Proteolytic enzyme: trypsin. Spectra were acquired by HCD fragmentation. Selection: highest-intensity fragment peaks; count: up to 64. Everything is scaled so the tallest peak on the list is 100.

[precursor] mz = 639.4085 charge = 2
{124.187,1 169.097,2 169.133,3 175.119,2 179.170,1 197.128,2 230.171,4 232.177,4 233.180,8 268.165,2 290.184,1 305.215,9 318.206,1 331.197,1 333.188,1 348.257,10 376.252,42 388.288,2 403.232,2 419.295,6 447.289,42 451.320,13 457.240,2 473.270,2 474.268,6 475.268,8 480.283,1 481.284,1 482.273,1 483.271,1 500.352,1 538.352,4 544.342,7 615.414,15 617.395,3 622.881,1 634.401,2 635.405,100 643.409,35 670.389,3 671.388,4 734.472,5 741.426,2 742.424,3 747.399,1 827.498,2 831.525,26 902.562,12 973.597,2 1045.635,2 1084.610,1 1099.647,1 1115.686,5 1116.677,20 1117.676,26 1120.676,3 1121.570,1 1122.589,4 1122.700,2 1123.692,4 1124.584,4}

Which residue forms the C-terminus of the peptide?
Lysine, K.

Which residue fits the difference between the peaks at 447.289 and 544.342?
The residue matching the gap of 97.053 is proline (P), residue mass 97.053.

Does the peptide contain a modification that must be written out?
Yes, as follows: a TMTpro tag on the N-terminus and a TMTpro tag on K7.

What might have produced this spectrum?
(+304.21)-AAPVPSK(+304.21)
How sure: 99%

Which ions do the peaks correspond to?
| m/z | ion |
|---|---|
| 169.097 | AP internal |
| 169.133 | PV-CO internal |
| 197.128 | PV internal |
| 268.165 | APV internal |
| 305.215 | whole tag |
| 348.257 | a(1) |
| 376.252 | b(1) |
| 419.295 | a(2) |
| 447.289 | b(2) |
| 451.320 | y(1) |
| 538.352 | y(2) |
| 544.342 | b(3) |
| 615.414 | a(4) |
| 617.395 | y(3)-H2O |
| 635.405 | y(3) |
| 643.409 | b(4) |
| 734.472 | y(4) |
| 827.498 | b(6) |
| 831.525 | y(5) |
| 902.562 | y(6) |

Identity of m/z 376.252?
m/z 376.252: b(1), the first residue (A), charge 1+.

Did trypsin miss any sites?
Missed cleavages: none.

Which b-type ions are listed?
b1, b2, b3, b4 and b6.

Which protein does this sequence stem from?
Inactive tyrosine-protein kinase PRAG1 (PRAG1, Q86YV5), residues 422 to 428.